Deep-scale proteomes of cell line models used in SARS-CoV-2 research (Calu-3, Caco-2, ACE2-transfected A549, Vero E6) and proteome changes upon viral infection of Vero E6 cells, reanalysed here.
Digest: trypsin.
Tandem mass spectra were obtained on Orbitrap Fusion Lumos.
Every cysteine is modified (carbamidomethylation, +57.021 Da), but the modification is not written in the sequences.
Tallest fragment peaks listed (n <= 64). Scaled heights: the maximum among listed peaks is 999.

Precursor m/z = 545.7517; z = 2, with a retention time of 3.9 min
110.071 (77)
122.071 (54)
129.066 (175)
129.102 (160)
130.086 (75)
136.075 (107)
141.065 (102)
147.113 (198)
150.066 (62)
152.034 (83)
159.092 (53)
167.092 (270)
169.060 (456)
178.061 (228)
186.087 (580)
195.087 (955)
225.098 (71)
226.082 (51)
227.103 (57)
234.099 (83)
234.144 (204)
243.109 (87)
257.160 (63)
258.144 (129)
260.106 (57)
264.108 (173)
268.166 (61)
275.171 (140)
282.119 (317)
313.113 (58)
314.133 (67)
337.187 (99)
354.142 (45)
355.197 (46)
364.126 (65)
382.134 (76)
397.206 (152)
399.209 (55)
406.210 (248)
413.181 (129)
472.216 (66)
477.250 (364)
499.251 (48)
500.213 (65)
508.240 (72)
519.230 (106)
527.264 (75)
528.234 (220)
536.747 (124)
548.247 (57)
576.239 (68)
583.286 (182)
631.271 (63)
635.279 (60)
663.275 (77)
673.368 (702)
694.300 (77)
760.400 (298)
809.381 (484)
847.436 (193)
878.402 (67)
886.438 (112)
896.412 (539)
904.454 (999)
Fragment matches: 195.087: b2; 896.412: y7; 809.381: y6; 282.119: b3; 167.092: a2; 234.144: y2; 147.113: y1; 583.286: y4; 264.108: b3-18; 129.102: y1-18; 397.206: y3; 413.181: internal-PEW; 536.747: precursor-18^2; 136.075: immonium Y; 663.275: internal-PEWYS; 694.300: b6; 110.071: immonium H; 130.086: y1-17; 508.240: y8-18^2; 878.402: y7-18; 314.133: internal-SPE; 500.213: internal-SPEW; 159.092: immonium W
Ranking:
1. GHSPEWYSK: high
Formula: C50H67N13O15
Precursor error: +0.8 ppm
Cleavages seen: 6 of 8
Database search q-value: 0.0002
Measured neutral mass: 1089.489 Da